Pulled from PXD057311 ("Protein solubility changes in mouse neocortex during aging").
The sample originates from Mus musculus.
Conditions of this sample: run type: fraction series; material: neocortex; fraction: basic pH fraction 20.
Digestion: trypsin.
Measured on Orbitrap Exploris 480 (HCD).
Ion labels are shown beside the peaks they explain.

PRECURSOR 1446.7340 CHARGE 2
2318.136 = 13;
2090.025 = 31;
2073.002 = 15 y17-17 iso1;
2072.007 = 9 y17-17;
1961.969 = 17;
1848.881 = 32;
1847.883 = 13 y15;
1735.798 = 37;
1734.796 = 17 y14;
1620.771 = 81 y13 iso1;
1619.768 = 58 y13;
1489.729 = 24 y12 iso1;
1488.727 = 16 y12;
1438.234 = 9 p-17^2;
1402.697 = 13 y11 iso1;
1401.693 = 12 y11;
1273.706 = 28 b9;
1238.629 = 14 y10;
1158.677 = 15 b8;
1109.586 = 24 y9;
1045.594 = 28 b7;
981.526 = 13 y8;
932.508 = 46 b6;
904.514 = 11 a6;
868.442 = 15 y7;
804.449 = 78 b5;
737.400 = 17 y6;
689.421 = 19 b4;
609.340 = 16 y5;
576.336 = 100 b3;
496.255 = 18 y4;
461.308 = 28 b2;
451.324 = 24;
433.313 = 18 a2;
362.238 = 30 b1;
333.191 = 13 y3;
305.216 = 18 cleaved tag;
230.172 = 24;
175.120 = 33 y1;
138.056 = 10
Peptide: (+304.21)-GVDLDQLLDMSYEQLMQLYSAR
How sure: near certain
Modified residues: a TMTpro tag on the N-terminus | Molecular formula: C120[13C]7H203N29[15N]2O41S2 | Calculated monoisotopic mass: 2891.4370 Da | Precursor error: +5.7 ppm | Protein match: Small ribosomal subunit protein uS19 (Rps15, P62843) | Order not fixed by the main ion series: S20-A21